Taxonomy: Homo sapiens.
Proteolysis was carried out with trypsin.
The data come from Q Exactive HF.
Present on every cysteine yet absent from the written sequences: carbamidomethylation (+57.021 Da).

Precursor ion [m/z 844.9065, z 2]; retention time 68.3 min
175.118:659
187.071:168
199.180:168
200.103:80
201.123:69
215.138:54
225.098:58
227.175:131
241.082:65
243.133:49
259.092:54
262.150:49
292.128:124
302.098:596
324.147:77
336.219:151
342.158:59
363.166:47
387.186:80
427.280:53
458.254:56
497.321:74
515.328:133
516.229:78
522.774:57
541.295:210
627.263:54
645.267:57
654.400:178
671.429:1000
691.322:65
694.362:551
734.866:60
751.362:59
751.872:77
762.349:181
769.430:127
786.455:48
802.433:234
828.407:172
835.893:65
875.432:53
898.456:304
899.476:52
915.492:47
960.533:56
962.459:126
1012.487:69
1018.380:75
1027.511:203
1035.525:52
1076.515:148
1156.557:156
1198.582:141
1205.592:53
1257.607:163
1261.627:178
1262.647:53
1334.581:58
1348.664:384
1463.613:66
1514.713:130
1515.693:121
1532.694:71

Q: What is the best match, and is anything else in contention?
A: GEDLTEEEDGGIIRR
Probability: 99%
Lower-ranked matches: none found

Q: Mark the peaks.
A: y1 at 175.118, y6 at 671.429, y7 at 786.455, y8 at 915.492, y8++ at 458.254, y9++ at 522.774, y12++ at 694.362, y13++ at 751.872, b2 at 187.071, b3 at 302.098, b5 at 516.229, b6 at 645.267, b9 at 1018.380, y3-NH3 at 427.280, y6-NH3 at 654.400, y7-NH3 at 769.430, y9-NH3 at 1027.511, y10-NH3 at 1156.557, y11-NH3 at 1257.607, b6-H2O at 627.263, p-H2O++ at 835.893, internal II-CO at 199.180, internal LT at 215.138, internal II at 227.175, internal EE-H2O at 241.082, internal EE at 259.092

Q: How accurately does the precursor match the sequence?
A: m/z (calc) = 844.9079; error = -1.7 ppm.

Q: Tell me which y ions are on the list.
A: y1, y6, y7, y8, y9, y12 and y13.

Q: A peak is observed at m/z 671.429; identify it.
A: m/z 671.429 is due to y6, that is, the last 6 residues (GGIIRR), charge 1+.